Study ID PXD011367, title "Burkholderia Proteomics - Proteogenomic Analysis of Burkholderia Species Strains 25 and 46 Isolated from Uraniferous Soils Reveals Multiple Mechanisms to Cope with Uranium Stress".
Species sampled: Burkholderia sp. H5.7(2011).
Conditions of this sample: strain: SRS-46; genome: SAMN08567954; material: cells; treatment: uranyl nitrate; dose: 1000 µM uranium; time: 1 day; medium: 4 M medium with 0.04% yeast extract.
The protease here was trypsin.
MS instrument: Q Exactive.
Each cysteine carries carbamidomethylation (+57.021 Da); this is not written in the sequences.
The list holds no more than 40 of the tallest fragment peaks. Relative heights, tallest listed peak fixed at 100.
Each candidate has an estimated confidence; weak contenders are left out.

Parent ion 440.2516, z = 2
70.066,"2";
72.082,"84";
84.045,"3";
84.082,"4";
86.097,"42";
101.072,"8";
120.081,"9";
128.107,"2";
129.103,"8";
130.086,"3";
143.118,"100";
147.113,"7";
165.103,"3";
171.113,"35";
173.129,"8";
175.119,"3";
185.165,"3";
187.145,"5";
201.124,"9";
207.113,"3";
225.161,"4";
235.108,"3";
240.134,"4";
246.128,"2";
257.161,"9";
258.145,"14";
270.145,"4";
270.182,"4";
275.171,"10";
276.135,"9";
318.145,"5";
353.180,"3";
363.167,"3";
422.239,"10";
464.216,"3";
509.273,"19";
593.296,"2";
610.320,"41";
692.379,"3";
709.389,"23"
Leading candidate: GLVTSFQK
How sure: near certain, 99%
Modifications: none
Chemical formula: C40H66N10O12
Calculated mass: 878.4862 Da
Backbone bonds with an ion: 6 of 7
Observed mass: 878.489 Da
Ions assigned:
ion	m/z
imm(V)	72.082
imm(Q-NH3)	84.045
imm(K-NH3)	84.082
imm(L/I)	86.097
imm(Q)	101.072
imm(F)	120.081
y1-H2O	129.103
y1-NH3	130.086
a2	143.118
y1	147.113
b2	171.113
int. VT-CO	173.129
int. VT	201.124
int. SF-CO	207.113
int. SF	235.108
y2-H2O	257.161
y2-NH3	258.145
b3	270.182
y2	275.171
int. FQ	276.135
int. SFQ	363.167
y3	422.239
int. TSFQ	464.216
y4	509.273
y5-NH3	593.296
y5	610.320
y6	709.389